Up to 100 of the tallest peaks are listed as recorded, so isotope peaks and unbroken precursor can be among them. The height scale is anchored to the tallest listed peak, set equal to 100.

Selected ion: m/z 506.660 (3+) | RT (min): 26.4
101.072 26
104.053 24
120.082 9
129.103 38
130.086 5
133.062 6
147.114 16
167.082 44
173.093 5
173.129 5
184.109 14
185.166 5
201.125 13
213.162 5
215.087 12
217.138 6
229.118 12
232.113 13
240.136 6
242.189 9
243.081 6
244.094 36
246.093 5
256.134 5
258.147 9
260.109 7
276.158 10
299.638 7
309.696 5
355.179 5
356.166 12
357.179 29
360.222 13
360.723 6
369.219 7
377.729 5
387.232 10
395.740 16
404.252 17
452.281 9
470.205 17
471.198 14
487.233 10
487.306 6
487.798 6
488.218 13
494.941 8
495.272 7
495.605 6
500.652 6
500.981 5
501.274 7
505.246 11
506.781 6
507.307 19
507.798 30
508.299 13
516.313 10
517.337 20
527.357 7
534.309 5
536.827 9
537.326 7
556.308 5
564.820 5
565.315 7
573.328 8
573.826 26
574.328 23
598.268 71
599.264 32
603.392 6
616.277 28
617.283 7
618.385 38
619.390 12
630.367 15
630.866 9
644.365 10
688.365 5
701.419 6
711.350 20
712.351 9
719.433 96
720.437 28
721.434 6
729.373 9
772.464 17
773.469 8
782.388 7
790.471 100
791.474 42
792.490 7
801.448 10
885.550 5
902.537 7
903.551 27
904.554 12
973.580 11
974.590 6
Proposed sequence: QALARPILQPLLGK
Reliability: highly likely, 90%
Runners-up: n/a
PTMs: none
Calculated mass: 1516.9453 Da
Source protein: Flagellar biosynthesis protein FlhA (flhA, A0A8S0VYE7)
Species: Acididesulfobacillus acetoxydans
Precursor neutral mass: 1516.958 Da
Fragment assignments:
* 147.114 = y1
* 527.357 = y5
* 603.392 = y11(2+)
* 129.103 = y1-H2O
* 130.086 = y1-NH3
* 487.306 = b9-H2O(2+)
* 487.798 = b9-NH3(2+)
* 101.072 = a1
* 500.652 = prec-H2O(3+)
Likely co-fragmented peptide: QMLDQIATTLKEK (3+, m/z 506.95): b2 260.109, y2 276.158, y3 404.252, b4 488.218, y4 517.337, b5 616.277, y5 618.385, y6 719.433, y7 790.471, y8 903.551

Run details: The specimen is from Acididesulfobacillus acetoxydans. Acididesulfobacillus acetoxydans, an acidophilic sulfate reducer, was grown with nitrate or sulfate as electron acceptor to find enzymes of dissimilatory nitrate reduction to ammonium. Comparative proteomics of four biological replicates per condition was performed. Recorded for this sample: strain: DSM 29876; material: cells; medium: anoxic basal medium with glycerol and yeast extract; time: mid-exponential phase; treatment: nitrate as electron acceptor (20 mM nitrate). The protease here was trypsin. Instrument and fragmentation method: Orbitrap Exploris 480, HCD.